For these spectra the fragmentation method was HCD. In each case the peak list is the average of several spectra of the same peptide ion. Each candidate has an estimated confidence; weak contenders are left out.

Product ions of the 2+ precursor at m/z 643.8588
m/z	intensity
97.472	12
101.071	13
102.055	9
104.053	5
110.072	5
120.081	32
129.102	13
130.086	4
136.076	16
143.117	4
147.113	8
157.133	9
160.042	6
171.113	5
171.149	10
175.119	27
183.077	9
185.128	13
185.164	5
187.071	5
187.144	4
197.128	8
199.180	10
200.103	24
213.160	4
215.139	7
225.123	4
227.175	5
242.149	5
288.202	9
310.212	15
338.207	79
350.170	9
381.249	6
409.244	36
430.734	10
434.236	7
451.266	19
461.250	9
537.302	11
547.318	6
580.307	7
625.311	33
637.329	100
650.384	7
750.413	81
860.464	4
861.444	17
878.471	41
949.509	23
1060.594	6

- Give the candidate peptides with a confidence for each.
  Q[Gln->pyro-Glu]LLAQLGEYLR [very strong, 99%]

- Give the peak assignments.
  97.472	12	n/a
101.071	13	imm Q
102.055	9	imm E
104.053	5	n/a
110.072	5	n/a
120.081	32	n/a
129.102	13	n/a
130.086	4	n/a
136.076	16	imm Y
143.117	4	int. LG-CO
147.113	8	n/a
157.133	9	int. LA-CO
160.042	6	n/a
171.113	5	int. LG
171.149	10	n/a
175.119	27	y1
183.077	9	n/a
185.128	13	int. LA
185.164	5	n/a
187.071	5	int. GE
187.144	4	n/a
197.128	8	a2
199.180	10	int. LL-CO
200.103	24	int. AQ
213.160	4	n/a
215.139	7	n/a
225.123	4	b2
227.175	5	int. LL
242.149	5	int. QL
288.202	9	y2
310.212	15	a3
338.207	79	b3
350.170	9	n/a
381.249	6	a4
409.244	36	b4
430.734	10	y7-H2O^2
434.236	7	y3-NH3
451.266	19	y3
461.250	9	n/a
537.302	11	b5
547.318	6	n/a
580.307	7	y4
625.311	33	n/a
637.329	100	y5
650.384	7	b6
750.413	81	y6
860.464	4	y7-H2O
861.444	17	y7-NH3
878.471	41	y7
949.509	23	y8
1060.594	6	n/a